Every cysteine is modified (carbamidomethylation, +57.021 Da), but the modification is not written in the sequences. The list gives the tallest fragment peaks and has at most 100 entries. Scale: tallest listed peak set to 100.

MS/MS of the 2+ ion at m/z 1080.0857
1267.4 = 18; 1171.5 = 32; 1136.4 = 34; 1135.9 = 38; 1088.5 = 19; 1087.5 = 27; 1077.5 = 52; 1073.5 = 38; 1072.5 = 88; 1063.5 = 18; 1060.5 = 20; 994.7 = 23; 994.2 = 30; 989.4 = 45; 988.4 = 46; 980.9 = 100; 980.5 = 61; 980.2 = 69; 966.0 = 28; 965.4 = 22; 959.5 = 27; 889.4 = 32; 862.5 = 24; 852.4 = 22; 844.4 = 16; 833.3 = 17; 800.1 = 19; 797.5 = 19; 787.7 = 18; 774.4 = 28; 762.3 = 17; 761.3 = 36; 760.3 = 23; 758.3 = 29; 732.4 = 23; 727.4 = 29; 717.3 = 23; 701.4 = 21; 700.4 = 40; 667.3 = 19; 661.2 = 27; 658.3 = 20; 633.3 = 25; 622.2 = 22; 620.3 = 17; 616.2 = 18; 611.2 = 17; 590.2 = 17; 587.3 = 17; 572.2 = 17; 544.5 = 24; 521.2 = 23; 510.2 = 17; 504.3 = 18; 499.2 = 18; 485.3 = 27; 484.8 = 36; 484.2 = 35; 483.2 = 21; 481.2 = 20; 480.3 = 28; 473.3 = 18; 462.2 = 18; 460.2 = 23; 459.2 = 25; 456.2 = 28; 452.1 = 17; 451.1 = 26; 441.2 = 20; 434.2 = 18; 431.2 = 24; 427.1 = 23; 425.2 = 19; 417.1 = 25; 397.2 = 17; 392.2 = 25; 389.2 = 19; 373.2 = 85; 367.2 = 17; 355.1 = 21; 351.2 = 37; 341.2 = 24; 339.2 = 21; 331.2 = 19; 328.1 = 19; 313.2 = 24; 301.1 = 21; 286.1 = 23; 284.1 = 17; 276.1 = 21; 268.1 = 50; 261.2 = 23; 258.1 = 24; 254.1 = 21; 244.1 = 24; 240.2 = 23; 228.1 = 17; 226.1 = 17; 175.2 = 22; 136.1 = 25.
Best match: VPGLTEYIDVPTLFIQPEK, probability 90%
Calculated monoisotopic mass: 2158.1562 Da | Precursor mass error: +0.3 ppm | Matched intensity: 23% | Backbone bonds with an ion: 8 of 18 | Protein match: Alpha/beta hydrolase fold (Tery_3526, Q10YQ9) | Protein positions: 216-234 | Precursor neutral mass: 2158.157 Da | Order not shown by the fragments: V1-G3, T5-Y7, I8-D9, P11-L13, F14-Q16, E18-K19
Peak labels: y2 276.1, y3 373.2, y6 761.3, y9 1072.5, y10 1171.5, y12(2+) 700.4, b3 254.1, b4 367.2, b7 760.3, b9 988.4, b10 1087.5, y4-H2O 483.2, a3 226.1, a4 339.2, a7 732.4, imm. Y 136.1, y6+i 762.3, y9+i 1073.5, b10+i 1088.5

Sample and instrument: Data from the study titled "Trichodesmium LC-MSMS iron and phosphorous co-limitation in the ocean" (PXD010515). Sample organism: Trichodesmium erythraeum IMS101. Sample conditions: strain: IMS101. Digested with trypsin. Instrument: Orbitrap Fusion. Fragment tolerance: 0.5 m/z.